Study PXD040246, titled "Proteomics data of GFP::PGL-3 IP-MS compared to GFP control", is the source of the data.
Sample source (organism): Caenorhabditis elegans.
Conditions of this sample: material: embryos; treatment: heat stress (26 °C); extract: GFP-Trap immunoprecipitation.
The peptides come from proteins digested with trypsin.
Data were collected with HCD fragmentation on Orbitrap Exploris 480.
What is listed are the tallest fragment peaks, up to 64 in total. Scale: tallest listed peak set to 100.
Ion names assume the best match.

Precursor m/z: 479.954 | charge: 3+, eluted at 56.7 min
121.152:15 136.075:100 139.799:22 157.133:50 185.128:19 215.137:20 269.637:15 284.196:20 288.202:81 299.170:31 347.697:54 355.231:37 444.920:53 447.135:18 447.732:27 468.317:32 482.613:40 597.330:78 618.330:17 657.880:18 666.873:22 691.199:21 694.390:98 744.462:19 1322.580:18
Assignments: 136.08 = Imm-Y, 157.13 = a2, 185.13 = b2, 284.20 = int IIG, 288.20 = y2, 299.17 = y5^2, 347.70 = y6^2, 355.23 = b4, 468.32 = b5, 597.33 = y5, 694.39 = y6, 744.46 = b7
First choice: AIIGLIYPPPDIR, probability 99%
PTMs: none | Chemical formula: C69H112N16O17 | Calculated monoisotopic mass: 1436.8391 Da | Explained intensity: 67% | Bond coverage: 6 of 12 | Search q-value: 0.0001 | Source protein: Pre-RNA processing 21 (prp-21, G5ECL3) | Location: 23-35 | Order not shown by the fragments: A1-I2, I3-G4, I6-Y7, P9-D11, I12-R13